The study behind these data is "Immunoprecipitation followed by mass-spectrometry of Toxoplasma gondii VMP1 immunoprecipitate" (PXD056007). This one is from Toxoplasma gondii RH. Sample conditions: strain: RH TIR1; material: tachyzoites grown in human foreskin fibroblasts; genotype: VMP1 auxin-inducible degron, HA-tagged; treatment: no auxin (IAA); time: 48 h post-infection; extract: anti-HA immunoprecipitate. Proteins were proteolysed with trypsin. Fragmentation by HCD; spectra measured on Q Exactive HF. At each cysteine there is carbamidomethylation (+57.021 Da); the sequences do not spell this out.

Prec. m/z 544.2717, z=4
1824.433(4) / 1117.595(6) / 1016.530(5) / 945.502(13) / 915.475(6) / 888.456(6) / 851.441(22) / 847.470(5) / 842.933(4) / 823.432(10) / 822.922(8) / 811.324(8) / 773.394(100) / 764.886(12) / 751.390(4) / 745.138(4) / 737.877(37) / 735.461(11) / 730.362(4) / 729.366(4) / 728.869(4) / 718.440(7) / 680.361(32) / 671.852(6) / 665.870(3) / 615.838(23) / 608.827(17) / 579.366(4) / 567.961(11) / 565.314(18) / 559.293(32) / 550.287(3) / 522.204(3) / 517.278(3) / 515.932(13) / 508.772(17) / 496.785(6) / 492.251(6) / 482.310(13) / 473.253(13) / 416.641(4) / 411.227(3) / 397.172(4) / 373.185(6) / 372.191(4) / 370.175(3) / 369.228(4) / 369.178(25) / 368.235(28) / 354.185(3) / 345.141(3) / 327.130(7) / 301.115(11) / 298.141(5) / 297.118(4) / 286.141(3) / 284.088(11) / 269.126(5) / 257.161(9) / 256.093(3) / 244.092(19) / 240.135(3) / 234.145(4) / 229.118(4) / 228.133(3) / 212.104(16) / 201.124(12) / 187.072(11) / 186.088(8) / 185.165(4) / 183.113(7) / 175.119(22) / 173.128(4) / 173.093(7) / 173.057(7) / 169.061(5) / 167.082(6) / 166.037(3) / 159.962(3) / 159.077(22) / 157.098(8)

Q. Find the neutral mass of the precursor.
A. Take the m/z, subtract 1.00728, multiply what remains by 4, and you get 2173.058 Da.

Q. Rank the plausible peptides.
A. GTADGAGVADETHQEPRPPLR (near certain, 99%)

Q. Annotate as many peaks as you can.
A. y1 = 175.119 | y4 = 482.310 | y6 = 735.461 | y6(2+) = 368.235 | y8(2+) = 496.785 | y9(2+) = 565.314 | y10(2+) = 615.838 | y11(2+) = 680.361 | y12(2+) = 737.877 | y12(3+) = 492.251 | y13(2+) = 773.394 | y13(3+) = 515.932 | y14(2+) = 822.922 | y15(2+) = 851.441 | y15(3+) = 567.961 | y17(2+) = 915.475 | b2 = 159.077 | b4 = 345.141 | y6-17 = 718.440 | y7-17 = 847.470 | y11-17(2+) = 671.852 | y12-18(2+) = 728.869 | y12-17(2+) = 729.366 | y13-17(2+) = 764.886 | y15-17(2+) = 842.933 | b3-18 = 212.104 | b4-18 = 327.130 | internal-GV = 157.098 | internal-DG = 173.057 | internal-TA = 173.093 | internal-GAG = 186.088 | internal-AD = 187.072 | internal-AGV = 228.133 | internal-ADG = 244.092 | internal-VAD = 286.141 | internal-DGAG = 301.115

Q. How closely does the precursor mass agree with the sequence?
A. The mass error is +3.0 ppm, as the calculated m/z is 544.2701.